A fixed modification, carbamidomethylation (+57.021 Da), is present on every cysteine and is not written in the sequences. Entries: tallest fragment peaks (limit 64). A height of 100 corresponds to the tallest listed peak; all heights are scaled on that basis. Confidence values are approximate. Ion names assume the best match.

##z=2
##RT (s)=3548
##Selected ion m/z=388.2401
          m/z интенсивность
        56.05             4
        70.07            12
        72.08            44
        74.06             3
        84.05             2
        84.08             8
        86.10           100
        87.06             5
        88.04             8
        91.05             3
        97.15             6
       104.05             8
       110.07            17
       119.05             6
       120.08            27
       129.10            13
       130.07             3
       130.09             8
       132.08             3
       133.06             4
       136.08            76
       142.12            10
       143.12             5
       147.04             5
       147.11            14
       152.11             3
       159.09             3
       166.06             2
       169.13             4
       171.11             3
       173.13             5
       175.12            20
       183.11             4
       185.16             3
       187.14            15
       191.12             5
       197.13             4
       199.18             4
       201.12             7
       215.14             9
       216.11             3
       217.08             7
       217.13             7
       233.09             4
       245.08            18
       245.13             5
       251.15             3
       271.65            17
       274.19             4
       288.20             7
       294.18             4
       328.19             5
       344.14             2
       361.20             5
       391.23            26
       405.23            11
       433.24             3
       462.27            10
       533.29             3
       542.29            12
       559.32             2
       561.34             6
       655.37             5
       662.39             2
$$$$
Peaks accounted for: 147.11 -> y1 +K, 294.18 -> y2 +F, 391.23 -> y3 +P, 462.27 -> y4 +A, 561.34 -> y5 +V, 662.39 -> y6 +T, 215.14 -> b2 +LT, 129.10 -> y1-H2O, 130.09 -> y1-NH3, 197.13 -> b2-H2O, 187.14 -> a2, 143.12 -> internal VA-CO, 171.11 -> internal VA, 173.13 -> internal TV-CO, 183.11 -> internal TV-H2O, 201.12 -> internal TV, 217.13 -> internal PF-CO, 245.13 -> internal PF, 70.07 -> imm. P, 72.08 -> imm. V, 74.06 -> imm. T, 84.08 -> imm. K-NH3, 86.10 -> imm. L/I, 120.08 -> imm. F
Interpretation: LTVAPFK [0.99]
Modified residues: none
Chemical formula: C38H62N8O9
Theoretical neutral mass: 774.4640 Da
Precursor error: +2.2 ppm
Cleavages seen: 6 of 6
Protein: Lamina-associated polypeptide 2, isoforms alpha/zeta (Tmpo, Q61033)
Location: 667-673
Species: Mus musculus
Precursor neutral mass: 774.466 Da

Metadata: This sample is of Mus musculus origin. The sample: genotype: wild type. Proteolysis: trypsin. Fragmentation used: HCD.